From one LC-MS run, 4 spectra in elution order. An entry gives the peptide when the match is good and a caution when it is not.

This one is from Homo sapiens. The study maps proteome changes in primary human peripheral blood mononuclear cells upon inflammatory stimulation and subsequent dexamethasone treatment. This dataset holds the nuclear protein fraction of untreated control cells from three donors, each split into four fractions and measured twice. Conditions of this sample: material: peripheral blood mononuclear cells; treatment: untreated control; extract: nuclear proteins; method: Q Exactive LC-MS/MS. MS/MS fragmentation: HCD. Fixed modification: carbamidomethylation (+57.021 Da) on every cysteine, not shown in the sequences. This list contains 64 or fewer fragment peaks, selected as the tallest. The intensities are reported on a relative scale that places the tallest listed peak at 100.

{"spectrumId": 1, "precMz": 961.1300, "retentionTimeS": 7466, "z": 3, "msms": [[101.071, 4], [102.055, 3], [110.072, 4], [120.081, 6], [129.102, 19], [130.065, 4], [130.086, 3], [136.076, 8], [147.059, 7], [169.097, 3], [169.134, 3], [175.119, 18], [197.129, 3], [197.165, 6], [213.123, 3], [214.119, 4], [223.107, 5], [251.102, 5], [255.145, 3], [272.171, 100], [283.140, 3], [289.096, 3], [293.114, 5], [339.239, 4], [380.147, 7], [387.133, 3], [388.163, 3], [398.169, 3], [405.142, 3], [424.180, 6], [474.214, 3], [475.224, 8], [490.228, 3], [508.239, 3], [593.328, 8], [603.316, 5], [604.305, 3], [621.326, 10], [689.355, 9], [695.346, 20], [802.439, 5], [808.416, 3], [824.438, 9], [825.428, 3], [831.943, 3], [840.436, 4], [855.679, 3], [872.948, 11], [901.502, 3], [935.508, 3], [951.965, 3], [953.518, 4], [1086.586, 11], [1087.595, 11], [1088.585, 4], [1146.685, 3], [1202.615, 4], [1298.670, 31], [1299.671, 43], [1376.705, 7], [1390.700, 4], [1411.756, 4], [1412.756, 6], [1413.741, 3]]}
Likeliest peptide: [Acetyl]-AMAASSSSVEKSYELPDGQVITIGNER
Estimated confidence: 90%
Elemental formula: C121H197N33O46S
Monoisotopic mass: 2880.3811 Da
Protein's organism: Homo sapiens
Ions assigned:
ion	m/z
imm. Q	101.071
imm. E	102.055
imm. Y	136.076
y1	175.119
y4	475.224
y6	689.355
y7	802.439
y8	901.502
y10	1086.586
y10 13C	1087.595
y12	1298.670
y12 13C	1299.671
y13	1411.756

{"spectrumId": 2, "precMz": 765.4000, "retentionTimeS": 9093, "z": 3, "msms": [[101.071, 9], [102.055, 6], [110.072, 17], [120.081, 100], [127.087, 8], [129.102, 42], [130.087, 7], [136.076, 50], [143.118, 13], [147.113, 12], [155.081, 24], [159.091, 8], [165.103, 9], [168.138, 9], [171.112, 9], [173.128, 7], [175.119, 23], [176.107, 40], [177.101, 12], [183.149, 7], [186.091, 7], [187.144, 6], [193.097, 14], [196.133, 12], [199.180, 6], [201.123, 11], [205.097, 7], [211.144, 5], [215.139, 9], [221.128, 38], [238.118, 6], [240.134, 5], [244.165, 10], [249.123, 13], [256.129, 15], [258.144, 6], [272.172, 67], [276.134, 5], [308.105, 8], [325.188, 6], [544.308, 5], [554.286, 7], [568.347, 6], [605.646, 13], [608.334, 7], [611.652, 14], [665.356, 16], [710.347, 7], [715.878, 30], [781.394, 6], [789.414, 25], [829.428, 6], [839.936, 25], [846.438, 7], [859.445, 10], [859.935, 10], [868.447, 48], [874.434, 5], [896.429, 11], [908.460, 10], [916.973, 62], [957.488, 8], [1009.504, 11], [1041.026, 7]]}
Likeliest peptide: GRFTPGTFTNQIQAAFREPR
Estimated confidence: 99%
Elemental formula: C102H156N32O29
Monoisotopic mass: 2293.1716 Da
Protein's organism: Homo sapiens
Ions assigned:
ion	m/z
imm. Q	101.071
imm. E	102.055
imm. F	120.081
int. PG-CO	127.087
int. PG	155.081
y1	175.119
int. FT-CO	221.128
int. TPG-H2O	238.118
int. FT	249.123
int. TPG	256.129
y2	272.172
y9^2+	544.308
y10^2+	608.334
y11^2+	665.356
y12^2+	715.878
y13^2+	789.414
y7-NH3	829.428
y14^2+	839.936
y15-H2O^2+	859.445
y15-NH3^2+	859.935
y15^2+	868.447
y16-NH3^2+	908.460
y16^2+	916.973
y8-NH3	957.488
y18^2+	1041.026

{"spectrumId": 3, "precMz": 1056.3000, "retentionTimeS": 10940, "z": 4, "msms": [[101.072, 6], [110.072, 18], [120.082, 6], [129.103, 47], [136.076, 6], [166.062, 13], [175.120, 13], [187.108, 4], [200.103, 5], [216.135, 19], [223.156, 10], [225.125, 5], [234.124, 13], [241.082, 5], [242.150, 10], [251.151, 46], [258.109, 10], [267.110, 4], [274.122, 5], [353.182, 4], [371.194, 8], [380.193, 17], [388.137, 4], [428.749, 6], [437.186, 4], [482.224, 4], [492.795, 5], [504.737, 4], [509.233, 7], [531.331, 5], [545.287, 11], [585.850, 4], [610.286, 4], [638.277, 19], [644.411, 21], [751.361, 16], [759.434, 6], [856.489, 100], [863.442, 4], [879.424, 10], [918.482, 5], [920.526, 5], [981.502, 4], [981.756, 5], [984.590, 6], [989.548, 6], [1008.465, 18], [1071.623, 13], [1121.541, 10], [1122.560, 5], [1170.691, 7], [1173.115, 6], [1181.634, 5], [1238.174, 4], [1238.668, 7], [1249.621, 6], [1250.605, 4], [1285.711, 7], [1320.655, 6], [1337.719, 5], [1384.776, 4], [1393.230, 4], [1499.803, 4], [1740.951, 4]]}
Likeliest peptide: [Carbamyl]-KKLHEEEIQELQAQIQEQHVQIDVDVSKPDLTAALR
Estimated confidence: 80%
Other possibilities: KK[Carbamyl]LHEEEIQELQAQIQEQHVQIDVDVSKPDLTAALR (10%)
Same sequence; the site is what is uncertain.
Protein's organism: Homo sapiens
Ions assigned (first sequence):
ion	m/z
imm. Q	101.072
imm. H	110.072
y1	175.120
int. EIQ-H2O	353.182
int. EIQ	371.194
int. LHE	380.193
int. EEE	388.137
y8^2+	428.749
y9^2+	492.795
y5	531.331
y11^2+	585.850
y6	644.411
y7	759.434
y8	856.489
y17^2+	920.526
y9	984.590
y10	1071.623
y11	1170.691
y21-NH3^2+	1173.115
y21^2+	1181.634
y22^2+	1238.174
y22^2+ 13C	1238.668
y12	1285.711
y24^2+	1337.719
y13	1384.776
y25-NH3^2+	1393.230
y14	1499.803
y16	1740.951

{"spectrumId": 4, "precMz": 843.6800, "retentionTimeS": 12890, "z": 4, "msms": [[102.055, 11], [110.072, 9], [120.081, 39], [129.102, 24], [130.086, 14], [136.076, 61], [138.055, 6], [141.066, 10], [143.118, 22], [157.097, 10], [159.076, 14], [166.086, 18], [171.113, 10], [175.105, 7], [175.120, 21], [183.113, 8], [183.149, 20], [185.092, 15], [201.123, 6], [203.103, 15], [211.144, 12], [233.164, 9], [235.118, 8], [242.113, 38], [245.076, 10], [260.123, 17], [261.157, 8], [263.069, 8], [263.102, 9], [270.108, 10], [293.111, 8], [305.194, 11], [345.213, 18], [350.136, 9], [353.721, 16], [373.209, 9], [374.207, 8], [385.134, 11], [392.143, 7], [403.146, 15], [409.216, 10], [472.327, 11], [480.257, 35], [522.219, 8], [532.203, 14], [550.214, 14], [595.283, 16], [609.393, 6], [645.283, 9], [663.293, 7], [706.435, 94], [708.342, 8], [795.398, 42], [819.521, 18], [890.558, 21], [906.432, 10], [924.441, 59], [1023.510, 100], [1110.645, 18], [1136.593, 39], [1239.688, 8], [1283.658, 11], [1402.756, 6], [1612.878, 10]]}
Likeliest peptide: [Carbamyl]-PANNIVKFLVGFTNKGTEDFIVESLDASFR
Estimated confidence: 60%
Other possibilities: PANNIVKFLVGFTNK[Carbamyl]GTEDFIVESLDASFR (20%)
Same sequence; the site is what is uncertain.
Protein's organism: Homo sapiens
Ions assigned (first sequence):
ion	m/z
imm. E	102.055
imm. F	120.081
b1	141.066
y1	175.120
int. EDF	392.143
int. GTED	403.146
y3	409.216
y4	480.257
y5	595.283
y7	795.398
y8-H2O	906.432
y8	924.441
y9	1023.510
y10	1136.593
y11	1283.658